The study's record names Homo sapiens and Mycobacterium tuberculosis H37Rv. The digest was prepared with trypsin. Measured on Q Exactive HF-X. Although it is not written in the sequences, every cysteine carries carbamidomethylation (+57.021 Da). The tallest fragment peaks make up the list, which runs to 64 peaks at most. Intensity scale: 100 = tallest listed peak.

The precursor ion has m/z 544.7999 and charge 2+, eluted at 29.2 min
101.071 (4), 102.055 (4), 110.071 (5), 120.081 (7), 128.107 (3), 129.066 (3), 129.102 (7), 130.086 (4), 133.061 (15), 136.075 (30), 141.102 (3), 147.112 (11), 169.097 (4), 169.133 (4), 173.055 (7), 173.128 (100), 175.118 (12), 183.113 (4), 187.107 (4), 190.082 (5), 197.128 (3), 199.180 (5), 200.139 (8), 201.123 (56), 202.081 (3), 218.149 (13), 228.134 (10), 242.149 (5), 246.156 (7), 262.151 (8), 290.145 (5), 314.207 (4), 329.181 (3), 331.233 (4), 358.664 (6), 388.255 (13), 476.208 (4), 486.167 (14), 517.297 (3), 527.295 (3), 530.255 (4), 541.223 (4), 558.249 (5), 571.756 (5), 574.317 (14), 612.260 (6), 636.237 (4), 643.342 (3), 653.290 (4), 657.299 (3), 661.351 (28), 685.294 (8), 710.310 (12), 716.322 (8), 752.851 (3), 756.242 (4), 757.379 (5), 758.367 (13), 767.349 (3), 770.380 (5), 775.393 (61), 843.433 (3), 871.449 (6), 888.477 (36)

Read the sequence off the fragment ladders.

The precursor at m/z 544.7999 with charge 2+ has a neutral mass of 1087.585 Da.

y series, reading in from the C-terminus, initial value water plus a proton (19.018):
y1 147.112: +128.094 = K
y2 218.149: +71.037 = A
y3 331.233: +113.084 = L/I
y4 388.255: +57.022 = G
y5 517.297: +129.042 = E
y6 574.317: +57.020 = G
y7 661.351: +87.034 = S
y8 775.393: +114.042 = N
y9 888.477: +113.084 = L/I
From: last y ion; to: whole peptide (MH+); difference: 200.12 = a gap (could be L/I + S, or T + V, in either order)

b series | from N-terminus | start H+ (1.007):
b2 201.123: +200.116 = a gap (could be L/I + S, or T + V, in either order)
b3 314.207: +113.084 = L/I
b? 758.367: +444.160 = residues left unassigned
b? 871.449: +113.082 = L/I
MH+ minus water minus the last b ion: 199.13 = a gap (could be A + K, in either order)

Reading, N- to C-terminus: [gap 200.116]LNSGEGLAK (unresolved stretches are given as masses). Leu and Ile weigh the same, so both are written L.

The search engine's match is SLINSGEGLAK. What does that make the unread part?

SL weighs 200.116, for the gap of 200.116.
The whole peptide comes to 1087.587 Da, against 1087.585 measured.

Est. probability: 99%
Matched peaks:
173.128,a2
775.393,y8
201.123,b2
888.477,y9
661.351,y7
574.317,y6
758.367,b8
218.149,y2
388.255,y4
147.112,y1
228.134,IN internal
200.139,y2-H2O
129.102,y1-H2O
871.449,b9
757.379,y8-H2O
242.149,GLA internal
130.086,y1-NH3
183.113,b2-H2O
314.207,b3
331.233,y3
102.055,immonium E
517.297,y5
202.081,NS internal
643.342,y7-H2O